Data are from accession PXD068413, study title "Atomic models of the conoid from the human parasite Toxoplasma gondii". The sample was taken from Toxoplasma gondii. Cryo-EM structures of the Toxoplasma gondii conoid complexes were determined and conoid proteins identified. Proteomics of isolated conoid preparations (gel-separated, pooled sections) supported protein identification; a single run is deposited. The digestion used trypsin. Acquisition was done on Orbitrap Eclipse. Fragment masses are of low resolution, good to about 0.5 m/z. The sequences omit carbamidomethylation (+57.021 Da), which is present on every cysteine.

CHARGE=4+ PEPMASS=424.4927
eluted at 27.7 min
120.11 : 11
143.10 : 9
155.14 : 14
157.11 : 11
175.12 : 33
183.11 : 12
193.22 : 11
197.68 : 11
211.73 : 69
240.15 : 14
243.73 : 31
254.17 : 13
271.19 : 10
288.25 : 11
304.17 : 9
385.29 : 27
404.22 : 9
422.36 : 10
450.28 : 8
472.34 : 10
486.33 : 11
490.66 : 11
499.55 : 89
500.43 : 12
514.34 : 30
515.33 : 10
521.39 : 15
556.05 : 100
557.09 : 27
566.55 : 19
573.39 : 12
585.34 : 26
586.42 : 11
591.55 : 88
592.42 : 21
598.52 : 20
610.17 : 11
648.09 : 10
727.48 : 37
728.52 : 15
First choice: M[+15.9949]RPIALNRPSASPLR 0.99
Modified residues: oxidation on M1 | Molecular formula: C72H127N25O20S | Precursor mass error: +0.4 ppm | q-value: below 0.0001 | Observed mass: 1693.942 Da
Assignments: 175.12 [y1] | 288.25 [y2] | 385.29 [y3] | 193.22 [y3^2+] | 472.34 [y4] | 727.48 [y7] | 499.55 [y9^2+] | 556.05 [y10^2+] | 591.55 [y11^2+] | 648.09 [y12^2+] | 304.17 [b2] | 514.34 [b4] | 585.34 [b5] | 157.11 [y1-H2O] | 271.19 [y2-NH3] | 120.11 [a1] | 486.33 [a4] | 515.33 [b4 isotope] | 586.42 [b5 isotope] | 728.52 [y7 isotope]